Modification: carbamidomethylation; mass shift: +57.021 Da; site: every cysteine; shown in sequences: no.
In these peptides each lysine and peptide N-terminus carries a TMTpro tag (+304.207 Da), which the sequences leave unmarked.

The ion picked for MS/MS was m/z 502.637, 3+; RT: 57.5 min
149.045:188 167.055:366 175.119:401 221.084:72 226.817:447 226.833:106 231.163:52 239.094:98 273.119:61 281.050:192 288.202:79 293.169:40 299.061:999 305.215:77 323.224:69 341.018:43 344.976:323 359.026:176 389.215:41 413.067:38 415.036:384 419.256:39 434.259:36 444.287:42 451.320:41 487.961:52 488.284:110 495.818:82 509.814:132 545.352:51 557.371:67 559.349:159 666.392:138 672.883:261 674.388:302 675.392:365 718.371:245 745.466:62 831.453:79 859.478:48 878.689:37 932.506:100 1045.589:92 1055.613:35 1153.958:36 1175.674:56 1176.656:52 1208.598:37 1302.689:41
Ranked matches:
#1 RITITEVVDR - 0.99
Modified residues: only the fixed ones
Calculated mass: 1504.8898 Da
Matched intensity: 25%
Taxon: Bdellovibrio bacteriovorus
Neutral mass: 1504.889 Da
Peak annotations: 175.119 = y1; 231.163 = b1²⁺; 273.119 = y2-NH3; 305.215 = tag ion; 389.215 = y3; 488.284 = y4; 509.814 = b6²⁺; 557.371 = b2-NH3; 559.349 = b7²⁺; 666.392 = b9²⁺; 718.371 = y6; 831.453 = y7; 932.506 = y8; 1045.589 = y9

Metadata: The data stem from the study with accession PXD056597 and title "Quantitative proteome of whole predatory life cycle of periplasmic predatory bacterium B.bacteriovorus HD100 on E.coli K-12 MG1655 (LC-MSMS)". Origin (species): Bdellovibrio bacteriovorus HD100. Sample details: strain: HD100 and K-12 MG1655; material: cell pellet; genotype: wild type; medium: Ca/HEPES buffer. Protein digestion was performed with trypsin. The instrument was Orbitrap Fusion Lumos.